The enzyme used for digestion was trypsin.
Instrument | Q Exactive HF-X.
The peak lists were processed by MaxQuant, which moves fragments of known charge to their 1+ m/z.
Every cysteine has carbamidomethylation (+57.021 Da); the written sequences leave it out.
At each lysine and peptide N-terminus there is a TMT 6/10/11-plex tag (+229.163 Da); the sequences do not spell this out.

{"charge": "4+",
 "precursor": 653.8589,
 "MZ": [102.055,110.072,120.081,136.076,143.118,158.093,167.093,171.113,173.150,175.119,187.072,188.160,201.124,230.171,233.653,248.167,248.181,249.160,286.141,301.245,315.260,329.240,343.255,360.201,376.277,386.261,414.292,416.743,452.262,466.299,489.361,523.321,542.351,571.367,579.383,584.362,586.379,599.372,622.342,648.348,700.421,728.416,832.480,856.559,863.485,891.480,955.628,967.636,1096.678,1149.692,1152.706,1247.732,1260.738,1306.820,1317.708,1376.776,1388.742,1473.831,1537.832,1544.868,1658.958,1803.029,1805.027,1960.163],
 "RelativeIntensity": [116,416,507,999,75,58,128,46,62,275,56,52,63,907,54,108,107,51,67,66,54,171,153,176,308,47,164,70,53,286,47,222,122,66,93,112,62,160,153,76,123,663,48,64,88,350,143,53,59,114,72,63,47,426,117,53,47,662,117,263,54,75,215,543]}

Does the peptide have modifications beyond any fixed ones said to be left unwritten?
Yes. Modification list: oxidation on M17.

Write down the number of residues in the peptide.
18 amino acid residues.

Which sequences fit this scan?
LAQGEYIAPEKIENIYM(ox)R (prob. 0.99)

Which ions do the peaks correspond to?
175.119 [y1]; 1537.832 [y10]; 343.255 [b1]; 414.292 [b2]; 542.351 [b3]; 599.372 [b4]; 728.416 [b5]; 891.480 [b6]; 1658.958 [b11]; 158.093 [y1-NH3]; 648.348 [y5-CH4SO]; 1247.732 [y8-CH4SO]; 1376.776 [y9-CH4SO]; 1473.831 [y10-CH4SO]; 1544.868 [y11-CH4SO]; 315.260 [a1]; 700.421 [a5]; 863.485 [a6]; 584.362 [int PEK]; 102.055 [imm E]; 136.076 [imm Y]; 230.171 [cleaved tag]

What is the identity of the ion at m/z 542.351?
The signal at m/z 542.351 corresponds to b3, namely the first 3 residues (LAQ), charge 1+.

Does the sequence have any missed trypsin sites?
Cleavage did not occur after K11; the total is 1.

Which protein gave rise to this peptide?
Long-chain-fatty-acid--CoA ligase 1 (ACSL1, P33121), residues 562 to 579.

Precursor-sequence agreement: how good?
The m/z should be 653.8594 in theory, so the error is -0.8 ppm.